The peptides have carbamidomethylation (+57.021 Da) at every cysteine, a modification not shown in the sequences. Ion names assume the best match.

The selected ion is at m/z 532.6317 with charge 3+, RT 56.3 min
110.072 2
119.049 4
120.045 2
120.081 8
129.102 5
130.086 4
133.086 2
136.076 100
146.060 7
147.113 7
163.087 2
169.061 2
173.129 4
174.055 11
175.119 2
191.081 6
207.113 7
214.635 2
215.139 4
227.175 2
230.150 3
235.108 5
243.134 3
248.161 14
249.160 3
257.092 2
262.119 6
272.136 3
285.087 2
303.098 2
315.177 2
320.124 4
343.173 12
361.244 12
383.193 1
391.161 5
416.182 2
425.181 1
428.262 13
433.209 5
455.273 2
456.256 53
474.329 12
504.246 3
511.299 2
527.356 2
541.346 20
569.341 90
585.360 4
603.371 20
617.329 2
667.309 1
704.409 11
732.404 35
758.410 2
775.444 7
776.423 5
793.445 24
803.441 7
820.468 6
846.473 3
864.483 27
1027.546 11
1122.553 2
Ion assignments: 147.113: y(1) +K, 248.161: y(2) +T, 361.244: y(3) +L, 474.329: y(4) +L, 603.371: y(5) +E, 793.445: y(6) +W[+3.9949], 864.483: y(7) +A, 1027.546: y(8) +Y, 272.136: b(2) +RD, 343.173: b(3) +A, 456.256: b(4) +I, 569.341: b(5) +L, 732.404: b(6) +Y, 803.441: b(7) +A, 1122.553: b(9) +W[+3.9949]E, 129.102: y(1)-H2O, 130.086: y(1)-NH3, 230.150: y(2)-H2O, 585.360: y(5)-H2O, 776.423: y(6)-NH3, 846.473: y(7)-H2O, 163.087: b(3)-H2O++, 315.177: a(3), 428.262: a(4), 541.346: a(5), 704.409: a(6), 775.444: a(7), 207.113: internal-YA-CO, 215.139: internal-LT, 227.175: internal-IL, 235.108: internal-YA, 243.134: internal-EL, 262.119: internal-AW[+3.9949], 320.124: internal-W[+3.9949]E, 391.161: internal-AW[+3.9949]E, 425.181: internal-YAW[+3.9949], 433.209: internal-W[+3.9949]EL, 504.246: internal-AW[+3.9949]EL, 136.076: imm. Y
What it could be:
- RDAILYAW[+3.9949]ELLTK - probable, 90%
Chemical formula: C74H118N18O21; Mass error: +0.9 ppm; Intensity explained: 87%; Protein: Alanine--tRNA ligase (alaS, Q0K823); Protein positions: 103-115; Protein's organism: Cupriavidus necator; Neutral mass: 1594.873 Da; Residues the ladder does not order: R1-D2

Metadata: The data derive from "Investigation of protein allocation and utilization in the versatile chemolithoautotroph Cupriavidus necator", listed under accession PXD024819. The sample comes from Cupriavidus necator H16. The proteins had been digested by trypsin. Instrument: Q Exactive HF; fragmentation: HCD.